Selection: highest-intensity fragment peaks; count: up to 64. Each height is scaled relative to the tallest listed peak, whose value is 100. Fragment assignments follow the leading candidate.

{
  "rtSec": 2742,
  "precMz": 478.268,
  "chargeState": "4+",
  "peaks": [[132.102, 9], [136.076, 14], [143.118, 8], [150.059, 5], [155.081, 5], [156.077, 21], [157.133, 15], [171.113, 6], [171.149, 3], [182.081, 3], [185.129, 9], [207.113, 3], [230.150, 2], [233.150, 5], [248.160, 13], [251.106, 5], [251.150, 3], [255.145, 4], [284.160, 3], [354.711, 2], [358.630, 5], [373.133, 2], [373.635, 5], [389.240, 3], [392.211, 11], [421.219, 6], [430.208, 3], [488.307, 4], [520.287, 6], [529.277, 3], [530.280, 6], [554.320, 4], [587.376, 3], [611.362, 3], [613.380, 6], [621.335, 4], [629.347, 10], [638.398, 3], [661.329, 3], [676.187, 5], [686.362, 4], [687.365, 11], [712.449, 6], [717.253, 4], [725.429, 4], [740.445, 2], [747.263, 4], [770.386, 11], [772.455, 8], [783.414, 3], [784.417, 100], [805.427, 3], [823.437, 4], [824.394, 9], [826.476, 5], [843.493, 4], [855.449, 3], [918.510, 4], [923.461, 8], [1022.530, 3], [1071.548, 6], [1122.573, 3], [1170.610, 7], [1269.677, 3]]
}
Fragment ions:
y2 +TK: 248.160
y8: 1071.548
y9 +V: 1170.610
y10 +V: 1269.677
b2 +LH: 251.150
b6: 740.445
y2-18: 230.150
b13-17(2+): 823.437
a6: 712.449
Imm-Y: 136.076
Suggested sequence: LHKYVVVYFREIDTK
Posterior probability: 0.90
Other candidates: none
Modifications: none
Elemental formula: C91H140N22O23
Theoretical neutral mass: 1909.0462 Da
Explained intensity: 14%
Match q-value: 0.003
Taxon: Homo sapiens
Order not shown by the fragments: L1-H2, K3-V5, Y8-D13, T14-K15

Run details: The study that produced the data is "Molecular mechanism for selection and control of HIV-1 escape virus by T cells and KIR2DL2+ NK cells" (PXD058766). The study covers Homo sapiens and Human immunodeficiency virus 1. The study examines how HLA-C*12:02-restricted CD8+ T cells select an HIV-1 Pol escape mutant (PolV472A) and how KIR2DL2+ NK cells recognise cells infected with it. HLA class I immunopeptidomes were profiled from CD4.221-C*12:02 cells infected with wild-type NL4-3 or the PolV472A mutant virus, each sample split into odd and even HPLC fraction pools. Sample details: strain: CD4.221-C*12:02; material: B lymphoblastoid cells; treatment: HIV-1 NL4-3 PolV472A infection; genotype: virus Pol V472A mutant; time: 3 days post infection; extract: HLA class I peptides (W6/32 immunoprecipitation); fraction: odd fraction pool. Which protease was used? None; the peptides were measured undigested. The spectra were recorded on Q Exactive HF.